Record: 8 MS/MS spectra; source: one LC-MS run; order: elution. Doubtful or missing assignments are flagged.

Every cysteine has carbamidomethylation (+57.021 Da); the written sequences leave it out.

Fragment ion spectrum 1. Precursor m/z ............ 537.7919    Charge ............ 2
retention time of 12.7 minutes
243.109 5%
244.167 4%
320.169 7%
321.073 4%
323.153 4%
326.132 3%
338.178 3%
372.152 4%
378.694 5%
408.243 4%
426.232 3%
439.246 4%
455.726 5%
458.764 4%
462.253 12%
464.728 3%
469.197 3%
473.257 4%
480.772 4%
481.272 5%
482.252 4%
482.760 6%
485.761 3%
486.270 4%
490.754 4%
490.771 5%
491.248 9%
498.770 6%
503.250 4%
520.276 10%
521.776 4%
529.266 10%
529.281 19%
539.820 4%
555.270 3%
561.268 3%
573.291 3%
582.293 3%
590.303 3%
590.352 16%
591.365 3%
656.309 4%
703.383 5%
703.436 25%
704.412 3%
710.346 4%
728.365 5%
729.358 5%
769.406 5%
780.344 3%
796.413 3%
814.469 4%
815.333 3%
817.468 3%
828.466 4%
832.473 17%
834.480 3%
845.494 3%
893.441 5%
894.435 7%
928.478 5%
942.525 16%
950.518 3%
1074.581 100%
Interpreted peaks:
- y(4), 462.253
- y(5), 590.352
- y(6), 703.436
- y(7), 832.473
- y(8)++, 480.772
- b(2), 243.109
- b(3), 372.152
- b(6), 728.365
- b(8), 928.478
- y(7)-H2O, 814.469
- y(8)-H2O, 942.525
- b(6)-H2O, 710.346
- precursor-NH3++, 529.281
- precursor, 1074.581
Ranking:
#1 NQELKDSLK | 0.99
Elemental formula: C45H79N13O17

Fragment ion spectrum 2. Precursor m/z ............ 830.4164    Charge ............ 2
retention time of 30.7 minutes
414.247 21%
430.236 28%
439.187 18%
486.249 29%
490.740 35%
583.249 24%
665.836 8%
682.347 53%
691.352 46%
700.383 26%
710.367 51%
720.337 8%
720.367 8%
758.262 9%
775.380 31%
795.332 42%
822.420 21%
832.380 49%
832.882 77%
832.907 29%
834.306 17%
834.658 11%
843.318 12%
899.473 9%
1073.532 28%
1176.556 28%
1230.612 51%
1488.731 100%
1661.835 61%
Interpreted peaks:
- y(4), 430.236
- y(10), 1073.532
- b(4), 486.249
- b(7), 775.380
- b(11), 1230.612
- b(13)-NH3++, 691.352
Ranking:
#1 IEKDTMGEVQVPADK | 0.90
Elemental formula: C70H118N18O26S

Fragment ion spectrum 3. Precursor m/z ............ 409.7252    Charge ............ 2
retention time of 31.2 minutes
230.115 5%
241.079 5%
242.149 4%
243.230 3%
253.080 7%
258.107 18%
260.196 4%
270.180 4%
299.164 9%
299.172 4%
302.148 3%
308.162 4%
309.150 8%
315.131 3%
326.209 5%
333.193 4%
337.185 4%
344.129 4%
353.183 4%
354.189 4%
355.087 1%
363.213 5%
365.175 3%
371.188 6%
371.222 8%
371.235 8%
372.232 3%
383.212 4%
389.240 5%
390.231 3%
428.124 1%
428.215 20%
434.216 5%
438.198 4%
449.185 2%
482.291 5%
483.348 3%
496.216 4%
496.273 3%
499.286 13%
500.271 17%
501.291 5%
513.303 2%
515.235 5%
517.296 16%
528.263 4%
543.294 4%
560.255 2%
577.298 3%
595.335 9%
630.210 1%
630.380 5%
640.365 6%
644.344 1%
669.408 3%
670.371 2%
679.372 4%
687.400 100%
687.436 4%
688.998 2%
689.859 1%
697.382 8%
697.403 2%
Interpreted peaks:
- y(2), 260.196
- y(3), 389.240
- y(4), 517.296
- y(5), 630.380
- y(6), 687.400
- b(3), 302.148
- y(4)-H2O, 499.286
- y(4)-NH3, 500.271
- y(6)-NH3, 670.371
- internal-LQ, 242.149
- internal-QE, 258.107
- internal-GLQ, 299.172
- internal-GLQE, 428.215
Ranking:
#1 MGLQEIK | 0.99
Elemental formula: C35H63N9O11S

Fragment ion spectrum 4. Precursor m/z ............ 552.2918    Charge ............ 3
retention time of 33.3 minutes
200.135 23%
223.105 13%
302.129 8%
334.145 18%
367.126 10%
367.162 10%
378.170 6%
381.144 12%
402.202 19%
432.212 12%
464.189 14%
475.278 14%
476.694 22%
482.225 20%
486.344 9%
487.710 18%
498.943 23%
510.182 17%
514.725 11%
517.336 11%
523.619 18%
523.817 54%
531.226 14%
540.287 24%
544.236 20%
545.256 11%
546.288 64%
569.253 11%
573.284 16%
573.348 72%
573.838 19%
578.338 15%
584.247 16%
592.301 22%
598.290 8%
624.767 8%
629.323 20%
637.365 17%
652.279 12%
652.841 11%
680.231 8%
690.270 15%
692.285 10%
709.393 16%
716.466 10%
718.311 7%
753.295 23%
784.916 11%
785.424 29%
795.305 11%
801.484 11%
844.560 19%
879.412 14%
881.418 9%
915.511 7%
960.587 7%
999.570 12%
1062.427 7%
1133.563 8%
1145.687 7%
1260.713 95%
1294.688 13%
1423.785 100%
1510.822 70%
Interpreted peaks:
- y(5), 517.336
- y(7), 716.466
- y(8), 844.560
- y(10)++, 523.817
- y(11), 1145.687
- y(11)++, 573.348
- y(12), 1260.713
- y(13), 1423.785
- y(14), 1510.822
- b(5), 510.182
- precursor-H2O+++, 546.288
Ranking:
#1 SGSYDVSDKAKSVLAK | 0.99
Elemental formula: C71H119N19O26

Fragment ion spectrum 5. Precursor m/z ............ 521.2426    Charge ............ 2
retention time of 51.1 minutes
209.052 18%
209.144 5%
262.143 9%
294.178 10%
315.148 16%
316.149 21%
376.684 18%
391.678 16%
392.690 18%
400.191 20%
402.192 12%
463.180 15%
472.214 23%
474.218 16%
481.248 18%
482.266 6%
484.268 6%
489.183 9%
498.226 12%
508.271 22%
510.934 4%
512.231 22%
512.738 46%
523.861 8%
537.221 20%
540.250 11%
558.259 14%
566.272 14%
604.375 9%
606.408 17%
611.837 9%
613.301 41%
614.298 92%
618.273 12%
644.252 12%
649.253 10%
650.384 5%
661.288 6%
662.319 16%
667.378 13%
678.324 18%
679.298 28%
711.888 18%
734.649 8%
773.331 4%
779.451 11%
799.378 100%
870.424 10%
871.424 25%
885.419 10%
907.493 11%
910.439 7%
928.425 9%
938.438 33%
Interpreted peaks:
- y(2), 294.178
- y(4), 482.266
- y(5), 613.301
- y(6), 799.378
- y(6)++, 400.191
- y(7), 870.424
- b(6), 661.288
- y(6)-NH3++, 391.678
- b(6)-NH3, 644.252
- precursor-H2O++, 512.231
- precursor-NH3++, 512.738
Ranking:
#1 NGAWMTSFK | 0.99
Elemental formula: C47H68N12O13S

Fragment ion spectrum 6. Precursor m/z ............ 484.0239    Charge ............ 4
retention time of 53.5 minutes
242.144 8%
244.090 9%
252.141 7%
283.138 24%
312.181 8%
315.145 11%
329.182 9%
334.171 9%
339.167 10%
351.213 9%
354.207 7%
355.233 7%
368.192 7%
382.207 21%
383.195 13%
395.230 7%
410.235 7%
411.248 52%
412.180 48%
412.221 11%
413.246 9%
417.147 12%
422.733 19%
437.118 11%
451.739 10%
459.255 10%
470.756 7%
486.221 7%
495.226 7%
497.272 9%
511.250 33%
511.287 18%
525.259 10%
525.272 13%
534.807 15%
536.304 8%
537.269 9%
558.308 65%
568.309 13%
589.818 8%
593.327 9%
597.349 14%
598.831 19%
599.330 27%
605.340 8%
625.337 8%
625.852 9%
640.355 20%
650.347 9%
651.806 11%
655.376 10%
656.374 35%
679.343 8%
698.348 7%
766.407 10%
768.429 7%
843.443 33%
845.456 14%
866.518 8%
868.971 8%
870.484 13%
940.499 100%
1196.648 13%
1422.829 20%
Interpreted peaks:
- y(2), 312.181
- y(3), 411.248
- y(4), 558.308
- y(7), 843.443
- y(8), 940.499
- y(8)++, 470.756
- y(9)++, 534.807
- y(11), 1196.648
- y(11)++, 598.831
- y(12)++, 655.376
- y(13), 1422.829
- y(16)++, 868.971
- y(17)++++, 459.255
- b(4), 382.207
- b(5), 511.250
- y(5)-NH3, 640.355
- y(6)-H2O, 768.429
- y(11)-H2O++, 589.818
- internal-PAN, 283.138
- internal-IIGA, 355.233
- internal-PGEV, 383.195
- internal-PANE, 412.180
- internal-KPGE, 412.221
- y(11)++ 13C, 599.330
Ranking:
#1 VPANEIIGAKPGEVFVHR | 0.99
Elemental formula: C88H141N25O24

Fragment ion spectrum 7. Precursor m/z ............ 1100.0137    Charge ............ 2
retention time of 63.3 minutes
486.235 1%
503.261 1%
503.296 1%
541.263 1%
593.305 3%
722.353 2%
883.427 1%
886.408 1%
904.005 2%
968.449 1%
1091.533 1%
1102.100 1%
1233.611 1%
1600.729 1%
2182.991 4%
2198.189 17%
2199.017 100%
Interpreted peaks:
- y(4), 593.305
- y(5), 722.353
- b(7), 541.263
- b(13), 1233.611
- precursor, 2199.017
Ranking:
#1 AGNGGIAISFCGKDEEPYWK | 0.60
#2 another sequence or form | 0.40

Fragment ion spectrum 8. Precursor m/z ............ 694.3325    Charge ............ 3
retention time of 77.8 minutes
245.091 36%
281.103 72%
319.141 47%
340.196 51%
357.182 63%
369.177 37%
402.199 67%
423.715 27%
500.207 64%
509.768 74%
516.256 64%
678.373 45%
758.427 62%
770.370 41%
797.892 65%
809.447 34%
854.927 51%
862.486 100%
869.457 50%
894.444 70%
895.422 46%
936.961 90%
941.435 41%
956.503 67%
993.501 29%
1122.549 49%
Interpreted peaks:
- y(7), 894.444
- y(8), 993.501
- b(3), 357.182
- b(7), 770.370
- b(9), 941.435
- y(9)-H2O, 1122.549
- internal-GNF, 319.141
Ranking:
#1 NEIGENLGNFVSEEFLNR | 0.90
Elemental formula: C90H137N25O32

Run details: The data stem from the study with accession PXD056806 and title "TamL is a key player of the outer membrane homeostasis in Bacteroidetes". Species: Flavobacterium johnsoniae. The study asks what the TamA-like lipoprotein TamL does in the Bacteroidota Flavobacterium johnsoniae, using an IPTG-controlled TamL depletion strain. Cells were grown with IPTG (TamL expressed) or without it (TamL depleted), and outer membrane fractions and outer membrane vesicles were compared by label-free proteomics, with lipidomics and pull-downs as further analyses. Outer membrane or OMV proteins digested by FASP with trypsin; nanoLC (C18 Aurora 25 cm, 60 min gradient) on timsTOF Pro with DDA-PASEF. The peptides come from proteins digested with trypsin. Instrument for these spectra: timsTOF Pro.